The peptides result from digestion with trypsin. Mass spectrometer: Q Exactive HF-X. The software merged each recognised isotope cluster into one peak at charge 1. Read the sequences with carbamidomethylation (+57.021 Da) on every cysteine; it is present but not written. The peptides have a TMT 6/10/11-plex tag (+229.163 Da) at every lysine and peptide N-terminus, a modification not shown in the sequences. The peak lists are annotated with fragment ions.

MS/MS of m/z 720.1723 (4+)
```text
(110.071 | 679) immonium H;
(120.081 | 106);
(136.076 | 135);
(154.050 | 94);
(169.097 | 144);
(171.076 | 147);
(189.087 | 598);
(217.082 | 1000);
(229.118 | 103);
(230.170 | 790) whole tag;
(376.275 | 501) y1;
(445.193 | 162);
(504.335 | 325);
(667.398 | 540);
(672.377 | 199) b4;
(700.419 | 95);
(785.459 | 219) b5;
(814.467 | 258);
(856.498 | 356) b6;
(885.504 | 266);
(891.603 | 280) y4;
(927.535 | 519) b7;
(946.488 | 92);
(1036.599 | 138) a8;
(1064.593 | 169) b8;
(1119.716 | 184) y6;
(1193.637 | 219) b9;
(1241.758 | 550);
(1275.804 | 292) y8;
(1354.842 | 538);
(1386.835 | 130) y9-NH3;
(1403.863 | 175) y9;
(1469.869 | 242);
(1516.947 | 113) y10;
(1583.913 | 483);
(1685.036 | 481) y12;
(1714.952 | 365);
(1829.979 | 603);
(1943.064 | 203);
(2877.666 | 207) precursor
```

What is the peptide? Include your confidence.
LEAELAAHEPAIQGVLDTGKK
Confidence in the match: 0.99
Lower-ranked matches: none close

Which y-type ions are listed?
y1, y4, y6, y8, y9, y10 and y12.